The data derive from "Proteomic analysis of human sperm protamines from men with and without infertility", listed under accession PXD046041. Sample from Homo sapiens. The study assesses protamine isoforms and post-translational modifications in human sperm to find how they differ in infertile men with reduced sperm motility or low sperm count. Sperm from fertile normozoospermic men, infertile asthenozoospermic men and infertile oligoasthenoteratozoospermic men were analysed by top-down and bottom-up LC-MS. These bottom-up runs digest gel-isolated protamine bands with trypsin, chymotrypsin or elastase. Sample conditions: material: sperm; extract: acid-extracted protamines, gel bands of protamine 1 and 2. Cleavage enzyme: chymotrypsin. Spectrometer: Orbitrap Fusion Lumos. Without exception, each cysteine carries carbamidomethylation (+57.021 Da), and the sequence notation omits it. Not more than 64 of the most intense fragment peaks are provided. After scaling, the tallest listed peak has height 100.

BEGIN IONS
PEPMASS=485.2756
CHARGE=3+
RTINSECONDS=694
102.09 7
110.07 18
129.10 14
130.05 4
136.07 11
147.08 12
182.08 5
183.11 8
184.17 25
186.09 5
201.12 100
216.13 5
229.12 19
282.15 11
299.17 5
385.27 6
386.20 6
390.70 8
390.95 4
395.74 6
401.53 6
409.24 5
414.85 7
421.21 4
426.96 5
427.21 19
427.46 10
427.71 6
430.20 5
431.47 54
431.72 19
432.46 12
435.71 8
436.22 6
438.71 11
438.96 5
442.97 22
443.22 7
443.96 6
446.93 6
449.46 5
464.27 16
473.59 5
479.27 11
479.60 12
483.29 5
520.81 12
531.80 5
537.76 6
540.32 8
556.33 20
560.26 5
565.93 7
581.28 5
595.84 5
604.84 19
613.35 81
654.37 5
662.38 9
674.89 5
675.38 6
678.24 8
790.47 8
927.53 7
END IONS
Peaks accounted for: y1 at 147.08, y6 at 662.38, y7 at 790.47, y7^2+ at 395.74, y8 at 927.53, y8^2+ at 464.27, y9^2+ at 520.81, y10^2+ at 556.33, y11^2+ at 613.35, y11^3+ at 409.24, y12^3+ at 446.93, b2 at 229.12, b12^2+ at 654.37, y1-NH3 at 130.05, y11-NH3^2+ at 604.84, a2 at 201.12, parent-H2O^3+ at 479.27, parent-NH3^3+ at 479.60, int(NA) at 186.09, int(KS) at 216.13, int(LNA) at 299.17, immonium H at 110.07
Peptide candidates:
1) DLNALHKATKSKQ	99%
Modifications: none
Calculated monoisotopic mass: 1452.8049 Da
Explained intensity: 50%
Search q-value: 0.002
Protein: Semenogelin-2 (SEMG2, Q02383)
Position in protein: 86-98
Organism: Homo sapiens